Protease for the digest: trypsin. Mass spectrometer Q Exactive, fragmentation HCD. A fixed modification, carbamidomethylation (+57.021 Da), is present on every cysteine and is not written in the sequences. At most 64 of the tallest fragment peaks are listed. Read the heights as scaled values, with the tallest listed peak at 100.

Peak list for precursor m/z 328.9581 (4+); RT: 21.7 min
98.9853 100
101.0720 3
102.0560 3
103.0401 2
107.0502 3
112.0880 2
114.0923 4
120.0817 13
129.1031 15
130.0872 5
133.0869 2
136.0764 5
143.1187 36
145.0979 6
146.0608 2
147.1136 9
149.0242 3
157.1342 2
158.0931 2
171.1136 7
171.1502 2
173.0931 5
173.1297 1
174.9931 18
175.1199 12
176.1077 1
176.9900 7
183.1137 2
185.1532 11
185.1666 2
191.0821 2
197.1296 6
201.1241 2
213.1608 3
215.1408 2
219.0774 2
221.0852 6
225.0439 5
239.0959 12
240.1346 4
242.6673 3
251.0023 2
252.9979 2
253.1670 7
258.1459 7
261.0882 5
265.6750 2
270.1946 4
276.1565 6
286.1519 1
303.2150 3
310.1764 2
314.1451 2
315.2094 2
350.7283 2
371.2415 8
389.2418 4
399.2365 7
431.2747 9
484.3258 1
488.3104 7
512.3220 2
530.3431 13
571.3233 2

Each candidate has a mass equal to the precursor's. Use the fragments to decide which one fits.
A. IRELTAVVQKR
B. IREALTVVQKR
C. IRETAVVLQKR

A, namely IRELTAVVQKR.

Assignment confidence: 99%
Annotation: 101.07 imm(Q) | 102.06 imm(E) | 112.09 imm(R-NH3) | 158.09 y1-NH3 | 175.12 y1 | 253.17 b2-NH3 | 265.68 y4++ | 270.19 b2 | 303.22 y2 | 315.21 y5++ | 350.73 y6++ | 371.24 a3 | 399.24 b3 | 431.27 y3 | 484.33 a4 | 512.32 b4 | 530.34 y4